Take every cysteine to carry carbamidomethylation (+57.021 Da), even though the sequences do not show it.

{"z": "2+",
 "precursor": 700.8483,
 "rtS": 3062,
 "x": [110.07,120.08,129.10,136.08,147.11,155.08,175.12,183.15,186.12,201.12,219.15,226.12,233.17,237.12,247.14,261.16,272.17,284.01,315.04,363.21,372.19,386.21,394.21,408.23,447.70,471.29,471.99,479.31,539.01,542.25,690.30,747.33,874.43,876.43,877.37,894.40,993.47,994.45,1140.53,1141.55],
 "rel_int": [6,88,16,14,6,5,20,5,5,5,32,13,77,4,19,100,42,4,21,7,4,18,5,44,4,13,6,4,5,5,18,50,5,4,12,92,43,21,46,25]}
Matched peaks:
120.08: immonium F
129.10: y_1-H2O
147.11: y_1
219.15: internal FV-CO
233.17: a_2
247.14: internal FV
261.16: b_2
372.19: y_3-H2O
394.21: internal FVF
408.23: b_3
447.70: y_8^2+
690.30: y_6
747.33: y_7
877.37: y_8-NH3
894.40: y_8
993.47: y_9
1140.53: b_10
Candidate: FLFVFGGQDENK
Match confidence: 0.99
Molecular formula: C66H93N15O19
Error: +3.4 ppm
Matched intensity: 72%
Taxon: Homo sapiens
Precursor neutral mass: 1399.682 Da

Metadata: Origin (species): Homo sapiens. Precursors were fragmented using HCD.